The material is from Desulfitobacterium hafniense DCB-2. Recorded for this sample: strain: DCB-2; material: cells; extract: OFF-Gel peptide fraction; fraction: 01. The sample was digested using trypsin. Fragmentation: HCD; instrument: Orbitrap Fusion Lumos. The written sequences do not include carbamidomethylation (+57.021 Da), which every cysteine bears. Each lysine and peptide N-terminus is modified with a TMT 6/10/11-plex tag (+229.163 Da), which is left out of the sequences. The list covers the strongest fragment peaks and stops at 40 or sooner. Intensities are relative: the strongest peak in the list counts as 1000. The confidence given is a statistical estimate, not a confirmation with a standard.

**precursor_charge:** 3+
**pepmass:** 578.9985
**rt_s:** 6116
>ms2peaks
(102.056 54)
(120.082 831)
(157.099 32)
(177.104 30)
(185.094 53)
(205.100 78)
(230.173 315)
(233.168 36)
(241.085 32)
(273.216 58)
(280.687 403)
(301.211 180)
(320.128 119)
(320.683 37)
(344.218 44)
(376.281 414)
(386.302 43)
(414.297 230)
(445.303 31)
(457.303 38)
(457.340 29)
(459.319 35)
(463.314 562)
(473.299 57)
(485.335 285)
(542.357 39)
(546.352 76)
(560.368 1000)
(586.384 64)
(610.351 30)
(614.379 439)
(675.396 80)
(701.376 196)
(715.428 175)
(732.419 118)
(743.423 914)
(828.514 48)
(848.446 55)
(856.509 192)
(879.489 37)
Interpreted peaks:
102.056 imm(E)
120.082 imm(F)
157.099 internal-PS-CO
177.104 internal-FG-CO
185.094 internal-PS
205.100 internal-FG
230.173 whole tag
273.216 a1
280.687 y3(2+)
301.211 b1
320.128 internal-FGD
376.281 y1
386.302 a2
414.297 b2
445.303 y2-H2O
457.340 a3
463.314 y2
485.335 b3
542.357 y3-H2O
560.368 y3
586.384 a4
614.379 b4
675.396 y4
715.428 a5
732.419 y5
743.423 b5
828.514 a6
856.509 b6
879.489 y6
Putative IDs:
1. ALAEEIFGDPSK (99%)
Modified residues: only the fixed ones; Formula: C73[13C]8H129N15[15N]2O24; Theoretical neutral mass: 1733.9605 Da; Cleavages seen: 11 of 11; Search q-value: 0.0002; Protein: Extracellular solute-binding protein family 3 (Dhaf_1043, B8FZM9); Location: 88-99; Organism: Desulfitobacterium hafniense; Stretches of unproven order: none